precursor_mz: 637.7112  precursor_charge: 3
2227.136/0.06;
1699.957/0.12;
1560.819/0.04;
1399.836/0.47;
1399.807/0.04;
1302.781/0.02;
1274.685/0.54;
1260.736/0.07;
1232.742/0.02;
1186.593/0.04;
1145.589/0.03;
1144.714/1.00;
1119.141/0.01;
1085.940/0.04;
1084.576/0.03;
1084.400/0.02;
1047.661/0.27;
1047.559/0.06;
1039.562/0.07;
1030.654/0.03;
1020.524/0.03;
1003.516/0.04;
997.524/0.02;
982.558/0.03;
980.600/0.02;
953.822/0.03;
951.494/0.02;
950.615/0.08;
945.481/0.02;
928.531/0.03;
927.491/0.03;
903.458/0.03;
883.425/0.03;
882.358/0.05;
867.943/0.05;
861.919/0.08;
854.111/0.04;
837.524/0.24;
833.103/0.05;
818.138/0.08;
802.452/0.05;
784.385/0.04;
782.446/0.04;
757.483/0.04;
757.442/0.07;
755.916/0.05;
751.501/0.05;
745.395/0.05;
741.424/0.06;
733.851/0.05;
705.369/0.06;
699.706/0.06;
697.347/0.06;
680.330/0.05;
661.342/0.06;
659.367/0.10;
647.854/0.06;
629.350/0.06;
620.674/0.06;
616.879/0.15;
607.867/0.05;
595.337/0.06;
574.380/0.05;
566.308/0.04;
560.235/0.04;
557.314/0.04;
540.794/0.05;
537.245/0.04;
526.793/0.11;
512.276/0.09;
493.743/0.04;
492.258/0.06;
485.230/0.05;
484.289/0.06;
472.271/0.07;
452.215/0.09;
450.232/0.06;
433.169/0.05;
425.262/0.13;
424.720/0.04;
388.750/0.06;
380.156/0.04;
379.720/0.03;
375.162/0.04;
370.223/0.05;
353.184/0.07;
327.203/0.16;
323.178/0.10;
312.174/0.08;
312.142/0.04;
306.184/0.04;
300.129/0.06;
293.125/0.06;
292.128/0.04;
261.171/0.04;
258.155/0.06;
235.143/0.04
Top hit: VINANPASPPLSLLVLHR 99%
PTMs: none; Precursor error: +0.8 ppm; Matched intensity: 45%; Bonds covered: 11 of 17; Protein: Aminoacyl tRNA synthase complex-interacting multifunctional protein 2 (Aimp2, Q8R010); Species: Mus musculus; Measured neutral mass: 1910.112 Da; Termini: one end was not made by the enzyme; Order not fixed by the main ion series: V1-N3, A7-S8, S12-L13, L14-V15, H17-R18
Fragment assignments: y10 = 1144.714; b13 = 1274.685; y13 = 1399.836; y9 = 1047.661; y7 = 837.524; b3 = 327.203; y3 = 425.262; b5 = 512.276; y2 = 312.174; y8 = 950.615; y14++ = 757.442; internal PASPP = 450.232; internal NAN = 300.129; y11-NH3++ = 607.867; y9-NH3 = 1030.654; y12 = 1302.781

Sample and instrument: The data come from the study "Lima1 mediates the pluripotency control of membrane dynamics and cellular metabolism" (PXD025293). In terms of species, the sample is from Mus musculus. Sample details: treatment: proximity-dependent biotinylation of Lima1 interactors; extract: anti-biotin antibody enrichment of biotinylated peptides. The protein sample was treated with trypsin for digestion. MS instrument: timsTOF Pro. Charge deconvolution was applied to those fragments whose charge was readable.